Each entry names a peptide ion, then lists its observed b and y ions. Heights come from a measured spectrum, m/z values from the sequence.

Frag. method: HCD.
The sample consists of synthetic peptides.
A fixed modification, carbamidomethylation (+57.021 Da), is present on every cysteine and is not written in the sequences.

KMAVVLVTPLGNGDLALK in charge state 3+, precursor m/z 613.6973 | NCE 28
147.113,"98" (y1)
260.197,"46" (y2)
321.704,"23" (b6^2)
331.180,"30" (b3)
331.234,"26" (y3)
371.238,"107" (b7^2)
421.762,"160" (b8^2)
430.248,"51" (b4)
444.318,"38" (y4)
499.287,"999" (y10^2)
529.317,"132" (b5)
549.811,"207" (y11^2)
616.366,"75" (y6)
642.401,"451" (b6)
730.409,"108" (y7)
741.469,"386" (b7)
787.431,"500" (y8)
842.517,"428" (b8)
900.515,"135" (y9)
997.568,"591" (y10)
1098.615,"67" (y11)

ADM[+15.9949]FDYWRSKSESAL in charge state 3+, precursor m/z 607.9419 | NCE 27
132.102,"292" (y1)
187.071,"278" (b2)
203.139,"91" (y2)
290.171,"22" (y3)
334.107,"221" (b3)
439.241,"28" (y8^2)
481.175,"14" (b4)
532.280,"59" (y9^2)
596.202,"30" (b5)
613.812,"261" (y10^2)
671.325,"435" (y11^2)
721.373,"41" (y7)
744.859,"999" (y12^2)
759.265,"16" (b6)
766.827,"14" (b12^2)
810.343,"73" (b13^2)
818.377,"638" (y13^2)
845.862,"48" (b14^2)
875.891,"323" (y14^2)
877.474,"15" (y8)
1101.446,"14" (b8)
1226.616,"13" (y10)

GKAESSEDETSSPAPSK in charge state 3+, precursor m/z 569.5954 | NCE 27
147.113,"38" (y1)
186.124,"165" (b2)
234.145,"47" (y2)
250.147,"255" (y5^2)
257.161,"24" (b3)
293.663,"108" (y6^2)
331.198,"521" (y3)
337.179,"31" (y7^2)
345.159,"9" (b7^2)
386.203,"119" (b4)
387.703,"58" (y8^2)
402.235,"85" (y4)
402.672,"44" (b8^2)
467.193,"100" (b9^2)
473.235,"62" (b5)
499.287,"999" (y5)
517.717,"151" (b10^2)
560.267,"64" (b6)
561.233,"30" (b11^2)
586.320,"567" (y6)
604.749,"19" (b12^2)
653.276,"26" (b13^2)
673.352,"788" (y7)
688.794,"23" (b14^2)
689.310,"149" (b7)
774.399,"368" (y8)
804.337,"266" (b8)
903.442,"47" (y9)
933.380,"290" (b9)
1018.469,"38" (y10)
1034.427,"93" (b10)
1121.459,"33" (b11)
1208.491,"30" (b12)

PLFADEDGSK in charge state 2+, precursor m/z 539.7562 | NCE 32
147.113,"251" (y1)
211.144,"562" (b2)
234.145,"73" (y2)
291.166,"190" (y3)
358.213,"103" (b3)
406.193,"107" (y4)
429.250,"21" (b4)
535.236,"126" (y5)
650.263,"142" (y6)
721.300,"332" (y7)
868.368,"999" (y8)
981.452,"311" (y9)

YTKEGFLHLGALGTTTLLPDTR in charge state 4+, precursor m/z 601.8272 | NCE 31
175.119,"39" (y1)
244.627,"220" (y4^2)
265.118,"36" (b2)
276.167,"628" (y2)
301.169,"45" (y5^2)
391.194,"48" (y3)
393.213,"10" (b3)
463.250,"11" (b13^3)
488.246,"999" (y4)
488.748,"28" (b8^2)
496.933,"8" (b14^3)
509.282,"10" (y9^2)
522.256,"24" (b4)
545.290,"31" (b9^2)
564.298,"16" (b16^3)
573.801,"15" (b10^2)
601.330,"304" (y5)
609.319,"69" (b11^2)
628.351,"9" (y18^3)
665.861,"65" (b12^2)
671.365,"10" (y19^3)
694.372,"88" (b13^2)
710.381,"9" (b20^3)
714.414,"153" (y6)
726.346,"14" (b6)
744.896,"82" (b14^2)
795.420,"53" (b15^2)
815.462,"92" (y7)
839.430,"19" (b7)
845.944,"77" (b16^2)
902.486,"52" (b17^2)
976.489,"19" (b8)
1089.573,"14" (b9)
1217.631,"9" (b11)
1330.715,"9" (b12)
1387.737,"7" (b13)

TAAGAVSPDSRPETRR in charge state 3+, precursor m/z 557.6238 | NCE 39
173.092,"874" (b2)
175.119,"999" (y1)
244.129,"87" (b3)
301.151,"85" (b4)
372.188,"84" (b5)
432.268,"66" (y3)
451.252,"646" (y7^2)
557.292,"346" (y9^2)
558.288,"61" (b7)
600.808,"337" (y10^2)
650.342,"218" (y11^2)
658.363,"80" (y5)
685.860,"89" (y12^2)
714.371,"214" (y13^2)
749.890,"262" (y14^2)
770.368,"39" (b9)
1016.523,"35" (y8)

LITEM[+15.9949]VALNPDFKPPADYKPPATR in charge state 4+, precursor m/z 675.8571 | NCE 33
175.119,"65" (y1)
222.632,"18" (y4^2)
227.175,"320" (b2)
271.158,"328" (y5^2)
276.167,"110" (y2)
328.223,"84" (b3)
335.206,"30" (y6^2)
347.204,"11" (y3)
404.884,"23" (y11^3)
416.737,"104" (y7^2)
444.257,"158" (y4)
457.266,"30" (b4)
496.605,"23" (y13^3)
509.769,"11" (y9^2)
534.947,"9" (y14^3)
541.309,"999" (y5)
558.296,"86" (y10^2)
567.298,"166" (y15^3)
604.301,"40" (b5)
605.313,"93" (y16^3)
606.822,"939" (y11^2)
643.007,"37" (y17^3)
666.686,"67" (y18^3)
669.404,"55" (y6)
670.870,"78" (y12^2)
699.709,"39" (y19^3)
703.370,"48" (b6)
744.404,"118" (y13^2)
744.892,"83" (b13^2)
748.721,"32" (y20^3)
774.407,"49" (b7)
791.735,"17" (y21^3)
793.418,"23" (b14^2)
801.917,"54" (y14^2)
825.418,"27" (y22^3)
832.468,"93" (y7)
841.945,"29" (b15^2)
850.444,"419" (y15^2)
907.465,"175" (y16^2)
947.495,"46" (y8)
964.007,"59" (y17^2)
999.526,"120" (y18^2)
1001.534,"20" (b9)
1018.532,"15" (y9)
1049.060,"38" (y19^2)
1115.584,"51" (y10)
1212.637,"334" (y11)
1488.777,"11" (b13)

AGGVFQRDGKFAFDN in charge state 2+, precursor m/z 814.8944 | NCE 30
133.061,"109" (y1)
186.087,"139" (b3)
248.088,"233" (y2)
285.156,"229" (b4)
395.156,"211" (y3)
432.224,"73" (b5)
466.193,"68" (y4)
508.767,"69" (b10^2)
582.301,"442" (b11^2)
617.820,"433" (b12^2)
672.820,"80" (y11^2)
691.354,"326" (b13^2)
716.384,"253" (b7)
748.868,"999" (b14^2)
779.376,"61" (y14^2)
798.378,"216" (y7)
831.411,"476" (b8)
888.432,"190" (b9)
1016.527,"397" (b10)
1163.596,"280" (b11)
1197.565,"97" (y10)
1234.633,"258" (b12)
1344.633,"143" (y11)